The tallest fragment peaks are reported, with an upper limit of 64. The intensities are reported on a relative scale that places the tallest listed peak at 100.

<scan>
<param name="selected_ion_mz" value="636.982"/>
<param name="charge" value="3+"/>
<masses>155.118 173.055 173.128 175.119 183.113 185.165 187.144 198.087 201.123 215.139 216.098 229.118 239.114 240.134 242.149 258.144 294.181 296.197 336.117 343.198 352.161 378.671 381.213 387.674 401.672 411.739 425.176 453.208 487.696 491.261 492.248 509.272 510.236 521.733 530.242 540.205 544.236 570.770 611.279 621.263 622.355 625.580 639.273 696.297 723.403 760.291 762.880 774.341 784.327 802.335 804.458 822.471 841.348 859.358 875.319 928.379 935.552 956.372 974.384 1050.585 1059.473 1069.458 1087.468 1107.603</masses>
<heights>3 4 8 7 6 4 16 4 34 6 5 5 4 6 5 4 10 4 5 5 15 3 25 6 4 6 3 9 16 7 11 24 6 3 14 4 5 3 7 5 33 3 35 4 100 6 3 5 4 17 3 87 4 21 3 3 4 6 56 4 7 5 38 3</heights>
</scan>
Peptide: VDHTGEYGN(deam)LVTIQSFK
How sure: 99%
Mods: deamidation on N9
Elemental formula: C85H129N21O29
Bonds covered: 13 of 16
Source protein: Serine-protein kinase ATM (ATM, Q13315)
Location: 2671-2687
Taxon: Homo sapiens
Neutral mass: 1907.924 Da
Explained peaks: 723.40 -> y6; 822.47 -> y7; 974.38 -> b9; 1087.47 -> b10; 639.27 -> b6; 201.12 -> internal VT; 622.36 -> y5; 381.21 -> y3; 509.27 -> y4; 859.36 -> b8; 802.34 -> b7; 187.14 -> internal TI-CO; 487.70 -> b9(2+); 352.16 -> b3; 492.25 -> y4-NH3; 294.18 -> y2; 453.21 -> b4; 173.13 -> internal VT-CO; 491.26 -> y4-H2O; 1059.47 -> a10; 611.28 -> a6; 215.14 -> internal TI; 956.37 -> b9-H2O; 411.74 -> y7(2+); 183.11 -> internal VT-H2O; 510.24 -> b5; 242.15 -> internal IQ; 216.10 -> internal QS; 1069.46 -> b10-H2O; 336.12 -> internal YGN(deam); 621.26 -> b6-H2O; 774.34 -> a7; 229.12 -> internal N(deam)L; 343.20 -> internal TIQ; 544.24 -> b10(2+); 239.11 -> internal HT; 401.67 -> b7(2+); 173.06 -> internal GN(deam); 198.09 -> internal QS-H2O; 935.55 -> y8; 841.35 -> b8-H2O; 1050.59 -> y9; 784.33 -> b7-H2O; 425.18 -> internal HTGE; 804.46 -> y7-H2O; 1107.60 -> y10

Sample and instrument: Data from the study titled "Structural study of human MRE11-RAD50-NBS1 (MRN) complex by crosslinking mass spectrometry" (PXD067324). Source organism: Homo sapiens. The sample: material: purified recombinant MRN complex with ATM and DNA; strain: Expi293F (expression host); treatment: BS3 crosslinking with 80 bp dsDNA, ATP and ATM; extract: in-gel trypsin digest. Protease used: trypsin. Measurements were performed with Orbitrap Exploris 480 as the instrument. Fragments with a clear isotope pattern were recalculated as singly charged ions.